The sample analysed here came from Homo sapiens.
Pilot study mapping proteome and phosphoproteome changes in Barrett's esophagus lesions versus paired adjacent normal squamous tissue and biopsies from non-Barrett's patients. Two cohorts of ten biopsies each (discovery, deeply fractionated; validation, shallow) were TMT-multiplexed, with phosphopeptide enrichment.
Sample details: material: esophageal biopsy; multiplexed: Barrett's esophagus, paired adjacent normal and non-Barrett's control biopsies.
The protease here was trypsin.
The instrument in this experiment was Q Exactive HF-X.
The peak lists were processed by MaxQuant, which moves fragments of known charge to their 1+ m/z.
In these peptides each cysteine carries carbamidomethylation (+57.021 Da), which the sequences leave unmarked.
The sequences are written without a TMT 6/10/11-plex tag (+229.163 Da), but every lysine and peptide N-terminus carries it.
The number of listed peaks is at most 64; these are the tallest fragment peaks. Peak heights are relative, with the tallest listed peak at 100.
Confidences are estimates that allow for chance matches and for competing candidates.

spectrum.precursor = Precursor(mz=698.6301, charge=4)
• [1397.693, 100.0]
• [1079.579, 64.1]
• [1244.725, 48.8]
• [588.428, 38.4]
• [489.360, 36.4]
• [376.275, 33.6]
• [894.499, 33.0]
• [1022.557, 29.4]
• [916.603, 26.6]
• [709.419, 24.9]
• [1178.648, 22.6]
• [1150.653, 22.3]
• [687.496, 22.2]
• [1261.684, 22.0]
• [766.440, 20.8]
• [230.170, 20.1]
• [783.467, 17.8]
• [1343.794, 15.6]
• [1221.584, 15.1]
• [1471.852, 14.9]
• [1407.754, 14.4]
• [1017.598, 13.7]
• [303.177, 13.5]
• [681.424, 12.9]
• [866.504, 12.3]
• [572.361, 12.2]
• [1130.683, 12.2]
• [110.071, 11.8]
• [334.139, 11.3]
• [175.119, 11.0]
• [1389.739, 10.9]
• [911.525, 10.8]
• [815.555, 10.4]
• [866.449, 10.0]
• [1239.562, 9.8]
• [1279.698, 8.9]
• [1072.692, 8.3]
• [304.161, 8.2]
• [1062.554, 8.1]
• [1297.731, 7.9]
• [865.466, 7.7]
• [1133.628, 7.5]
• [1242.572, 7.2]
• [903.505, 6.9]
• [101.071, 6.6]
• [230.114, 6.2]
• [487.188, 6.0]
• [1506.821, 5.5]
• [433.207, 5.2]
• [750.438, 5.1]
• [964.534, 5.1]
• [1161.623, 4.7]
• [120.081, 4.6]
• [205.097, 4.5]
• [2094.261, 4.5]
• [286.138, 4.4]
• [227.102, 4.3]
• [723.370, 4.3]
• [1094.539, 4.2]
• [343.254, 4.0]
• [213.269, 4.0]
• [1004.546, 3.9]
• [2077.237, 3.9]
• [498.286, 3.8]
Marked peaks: 175.119 (y1 +R) | 303.177 (y2 +Q) | 866.449 (y7) | 1221.584 (y10 +PEE) | 1017.598 (b5) | 1130.683 (b6 +L) | 1244.725 (b7 +N) | 1343.794 (b8 +V) | 1471.852 (b9 +Q) | 1178.648 (b17-H2O++) | 101.071 (Imm-Q) | 110.071 (Imm-H) | 230.170 (intact tag)
Peptide call: EKTAELNVQVPEEPTHLDQR
Match confidence: 0.90
Close rivals: none found
Modified residues: only the fixed ones
Formula: C115[13C]8H201N31[15N]2O40
Error: -0.2 ppm
Bond coverage: 9 of 19
Protein's organism: Homo sapiens
Residues whose order the peaks leave open: E1-E5, P11-E13, P14-D18